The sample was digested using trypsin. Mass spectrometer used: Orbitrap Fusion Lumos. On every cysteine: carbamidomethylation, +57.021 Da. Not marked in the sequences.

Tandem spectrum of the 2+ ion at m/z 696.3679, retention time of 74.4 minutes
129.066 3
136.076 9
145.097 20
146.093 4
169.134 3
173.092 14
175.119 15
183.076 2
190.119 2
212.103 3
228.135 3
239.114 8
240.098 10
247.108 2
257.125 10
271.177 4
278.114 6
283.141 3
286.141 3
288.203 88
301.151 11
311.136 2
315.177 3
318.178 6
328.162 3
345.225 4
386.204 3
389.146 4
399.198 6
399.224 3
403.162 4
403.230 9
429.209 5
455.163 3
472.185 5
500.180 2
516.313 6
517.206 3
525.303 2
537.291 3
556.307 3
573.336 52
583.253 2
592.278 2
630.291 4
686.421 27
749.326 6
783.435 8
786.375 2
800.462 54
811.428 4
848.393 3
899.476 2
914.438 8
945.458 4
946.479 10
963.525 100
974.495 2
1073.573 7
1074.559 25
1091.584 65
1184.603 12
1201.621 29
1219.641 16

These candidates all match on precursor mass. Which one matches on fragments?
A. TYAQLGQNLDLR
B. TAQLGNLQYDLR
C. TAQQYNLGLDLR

Chosen: C (TAQQYNLGLDLR).

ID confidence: 0.99
Annotation:
175.119,y1 +R
288.203,y2 +L
403.230,y3 +D
516.313,y4 +L
573.336,y5 +G
686.421,y6 +L
800.462,y7 +N
963.525,y8 +Y
1091.584,y9 +Q
1219.641,y10 +Q
173.092,b2 +TA
301.151,b3 +Q
429.209,b4 +Q
592.278,b5 +Y
271.177,y2-NH3
386.204,y3-NH3
556.307,y5-NH3
783.435,y7-NH3
1073.573,y9-H2O
1074.559,y9-NH3
537.291,y9-H2O^2
283.141,b3-H2O
145.097,a2
228.135,int. NL
257.125,int. QQ
278.114,int. YN
286.141,int. GLD
328.162,int. AQQ
399.224,int. LGLD
136.076,immonium Y